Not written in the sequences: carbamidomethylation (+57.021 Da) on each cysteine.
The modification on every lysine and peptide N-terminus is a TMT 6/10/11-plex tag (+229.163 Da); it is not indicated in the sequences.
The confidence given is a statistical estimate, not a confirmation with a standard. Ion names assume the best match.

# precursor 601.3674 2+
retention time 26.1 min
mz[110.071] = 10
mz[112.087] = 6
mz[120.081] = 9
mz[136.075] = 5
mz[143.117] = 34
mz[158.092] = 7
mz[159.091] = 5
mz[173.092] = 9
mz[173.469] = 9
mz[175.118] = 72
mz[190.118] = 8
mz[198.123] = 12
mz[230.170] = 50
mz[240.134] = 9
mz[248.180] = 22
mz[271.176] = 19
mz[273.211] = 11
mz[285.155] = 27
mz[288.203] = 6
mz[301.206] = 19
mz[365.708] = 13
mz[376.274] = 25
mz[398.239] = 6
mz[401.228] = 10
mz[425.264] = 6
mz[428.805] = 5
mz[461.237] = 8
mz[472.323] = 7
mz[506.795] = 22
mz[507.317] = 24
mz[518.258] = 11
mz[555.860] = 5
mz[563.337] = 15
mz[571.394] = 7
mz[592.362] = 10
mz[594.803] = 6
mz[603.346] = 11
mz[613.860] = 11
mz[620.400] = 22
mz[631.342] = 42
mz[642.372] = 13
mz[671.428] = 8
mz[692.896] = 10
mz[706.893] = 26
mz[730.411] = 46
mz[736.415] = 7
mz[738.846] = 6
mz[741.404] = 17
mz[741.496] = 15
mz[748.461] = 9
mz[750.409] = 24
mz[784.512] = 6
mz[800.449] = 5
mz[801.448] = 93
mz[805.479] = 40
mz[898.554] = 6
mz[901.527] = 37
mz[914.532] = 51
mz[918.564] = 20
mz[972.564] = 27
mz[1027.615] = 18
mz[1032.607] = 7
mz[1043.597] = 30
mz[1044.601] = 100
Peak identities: 801.448 is b6; 175.118 is y1; 914.532 is b7; 230.170 is intact tag; 730.411 is b5; 631.342 is b4; 901.527 is y8; 301.206 is b1; 271.176 is y2-NH3; 1027.615 is b8; 741.496 is y7; 273.211 is a1; 603.346 is a4; 518.258 is b3; 592.362 is p-H2O++; 461.237 is b2; 158.092 is y1-NH3; 571.394 is y5; 472.323 is y4; 288.203 is y2; 112.087 is imm R-NH3
Peptide matches:
* ACGIVAILR - near certain
Modifications: only the fixed ones
Formula: C50[13C]4H97N14[15N]O13S
Bond coverage: 8 of 8
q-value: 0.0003
From protein: Uncharacterized protein (CTHT_0071690, G0SFQ1)
Residues: 210-218
Organism: Chaetomium thermophilum
Observed mass: 1200.720 Da

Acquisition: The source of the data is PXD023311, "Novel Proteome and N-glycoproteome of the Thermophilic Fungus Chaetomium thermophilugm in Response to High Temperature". In terms of species, the sample is from Thermochaetoides thermophila. Experimental condition: strain: CGMCC 3.17990; material: mycelium; medium: CCM medium; time: 3 days growth; temperature: 30, 50 and 55 °C mixed in one TMT set; fraction: 17. Proteolytic enzyme: trypsin. Recorded with HCD fragmentation (instrument: Q Exactive Plus).